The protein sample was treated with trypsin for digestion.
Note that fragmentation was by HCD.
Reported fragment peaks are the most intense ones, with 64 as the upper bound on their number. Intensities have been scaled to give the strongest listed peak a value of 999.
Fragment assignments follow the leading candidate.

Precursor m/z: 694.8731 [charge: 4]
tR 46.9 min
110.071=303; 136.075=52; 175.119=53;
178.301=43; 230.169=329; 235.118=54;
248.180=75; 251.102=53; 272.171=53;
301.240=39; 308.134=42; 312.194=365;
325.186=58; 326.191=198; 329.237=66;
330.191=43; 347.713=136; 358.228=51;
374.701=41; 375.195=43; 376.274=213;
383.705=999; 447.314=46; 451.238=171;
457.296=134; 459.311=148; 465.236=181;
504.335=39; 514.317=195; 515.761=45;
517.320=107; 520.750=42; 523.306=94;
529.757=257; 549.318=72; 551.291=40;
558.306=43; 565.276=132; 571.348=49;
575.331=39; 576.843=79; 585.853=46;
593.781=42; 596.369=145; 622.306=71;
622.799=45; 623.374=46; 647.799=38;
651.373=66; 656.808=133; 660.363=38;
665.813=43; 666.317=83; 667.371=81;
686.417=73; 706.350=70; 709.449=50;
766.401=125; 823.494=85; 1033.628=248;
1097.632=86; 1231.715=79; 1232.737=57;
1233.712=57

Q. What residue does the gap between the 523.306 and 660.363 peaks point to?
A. The distance between the peaks is 137.057, which fits the residue mass of histidine (H), 137.059.

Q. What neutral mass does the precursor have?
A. 2775.463 Da, the result of (m/z minus 1.00728) times 4.

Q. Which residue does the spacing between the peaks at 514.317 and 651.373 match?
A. The gap comes to 137.056. The residue that fits is histidine (H), residue mass 137.059.

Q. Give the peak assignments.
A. 376.274 (y1) | 523.306 (y2) | 660.363 (y3) | 1097.632 (y7) | 549.318 (y7^2) | 329.237 (b1) | 457.296 (b2) | 514.317 (b3) | 651.373 (b4) | 326.191 (b4^2) | 766.401 (b5) | 383.705 (b5^2) | 465.236 (b6^2) | 529.757 (b7^2) | 565.276 (b8^2) | 593.781 (b9^2) | 665.813 (b11^2) | 459.311 (y2-CH4SO) | 596.369 (y3-CH4SO) | 709.449 (y4-CH4SO) | 823.494 (y5-CH4SO) | 1033.628 (y7-CH4SO) | 517.320 (y7-CH4SO^2) | 374.701 (b5-H2O^2) | 375.195 (b5-NH3^2) | 520.750 (b7-H2O^2) | 656.808 (b11-H2O^2) | 301.240 (a1) | 235.118 (internal-HP) | 325.186 (internal-PLN) | 575.331 (internal-PLNLH) | 110.071 (imm H) | 136.075 (imm Y) | 230.169 (whole tag)

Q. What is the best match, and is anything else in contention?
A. [+229.1629]-VQGHDYEAGGSVIHPLNLHM[+15.9949]K[+229.1629]
ID confidence: very strong, 99%
Next best: n/a

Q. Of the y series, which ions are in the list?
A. y1, y2, y3 and y7.

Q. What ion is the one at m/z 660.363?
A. m/z 660.363 is assigned as y3, that is, the last 3 residues (HMK), charge 1+.

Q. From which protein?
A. Prenylcysteine oxidase 1 (Pcyox1, Q9CQF9, Mus musculus), residues 80 to 100.